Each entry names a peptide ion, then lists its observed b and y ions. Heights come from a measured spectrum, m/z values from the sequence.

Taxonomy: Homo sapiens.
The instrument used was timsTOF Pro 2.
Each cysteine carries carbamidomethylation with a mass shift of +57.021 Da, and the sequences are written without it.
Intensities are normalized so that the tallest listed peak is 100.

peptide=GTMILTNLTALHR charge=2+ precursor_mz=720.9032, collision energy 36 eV
```
290.117 47 [b3]
312.178 100 [y2]
403.201 23 [b4]
425.262 69 [y3]
496.299 38 [y4]
516.285 26 [b5]
597.347 48 [y5]
617.333 47 [b6]
710.431 42 [y6]
731.376 41 [b7]
824.474 47 [y7]
844.460 75 [b8]
925.521 90 [y8]
1016.544 16 [b10]
1038.605 100 [y9]
1151.690 7 [y10]
```

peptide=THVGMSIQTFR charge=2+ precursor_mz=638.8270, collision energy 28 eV
```
239.114 47 [b2]
338.182 66 [b3]
423.235 32 [y3]
526.244 36 [b5]
551.294 43 [y4]
613.276 37 [b6]
751.410 54 [y6]
854.419 31 [b8]
882.450 35 [y7]
939.472 93 [y8]
955.467 37 [b9]
1038.540 100 [y9]
```

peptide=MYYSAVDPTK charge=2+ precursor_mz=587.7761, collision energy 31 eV
```
295.111 43 [b2]
345.213 59 [y3]
458.174 58 [b3]
545.206 48 [b4]
559.309 16 [y5]
630.346 74 [y6]
717.378 100 [y7]
880.441 55 [y8]
1043.504 43 [y9]
```

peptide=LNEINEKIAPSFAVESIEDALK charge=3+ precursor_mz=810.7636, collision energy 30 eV
```
260.197 49 [y2]
502.269 80 [y9^2+]
678.862 75 [b12^2+]
688.388 59 [y6]
703.364 70 [y13^2+]
713.346 20 [b6]
714.380 64 [b13^2+]
763.914 71 [b14^2+]
775.420 39 [y7]
828.436 100 [b15^2+]
904.462 52 [y8]
923.993 46 [y17^2+]
1003.531 58 [y9]
1025.563 34 [b9]
1074.568 31 [y10]
1356.716 58 [b12]
```